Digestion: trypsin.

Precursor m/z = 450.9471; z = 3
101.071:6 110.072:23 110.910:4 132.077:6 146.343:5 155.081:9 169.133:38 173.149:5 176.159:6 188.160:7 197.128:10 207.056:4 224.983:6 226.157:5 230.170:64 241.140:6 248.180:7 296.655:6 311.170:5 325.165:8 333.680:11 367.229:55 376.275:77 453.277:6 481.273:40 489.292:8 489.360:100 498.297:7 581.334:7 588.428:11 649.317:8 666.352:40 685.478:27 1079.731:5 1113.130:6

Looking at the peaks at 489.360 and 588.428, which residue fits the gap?
For a gap of 99.068, the match is valine (V), with residue mass 99.068.

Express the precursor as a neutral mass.
Computed: 1349.819 Da. Method: (m/z − 1.00728) × 3.

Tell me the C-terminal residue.
Lysine (K)

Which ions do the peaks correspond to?
y1 +K[+229.1629] 376.275, y2 +I 489.360, y3 +V 588.428, y4 +P 685.478, b1 +[+229.1629]-H 367.229, b2 +N 481.273, b2 2+ 241.140, b4 +QG 666.352, b4 2+ 333.680, b3-NH3 2+ 296.655, b4-NH3 2+ 325.165, a2 453.277, a3 581.334, int(GP) 155.081, int(PV-CO) 169.133, int(PV) 197.128, immonium Q 101.071, immonium H 110.072, whole tag 230.170

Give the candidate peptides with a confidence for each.
[+229.1629]-HNQGPVIK[+229.1629]
Assignment confidence: 0.99
Runners-up: n/a

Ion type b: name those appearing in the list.
b1, b2 and b4.

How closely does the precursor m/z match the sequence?
The m/z calculates to 450.9468, so the error is +0.7 ppm.

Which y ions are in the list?
y1, y2, y3 and y4.

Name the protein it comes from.
Small ribosomal subunit protein uS7m (MRPS7, Q9Y2R9), residues 214 to 221.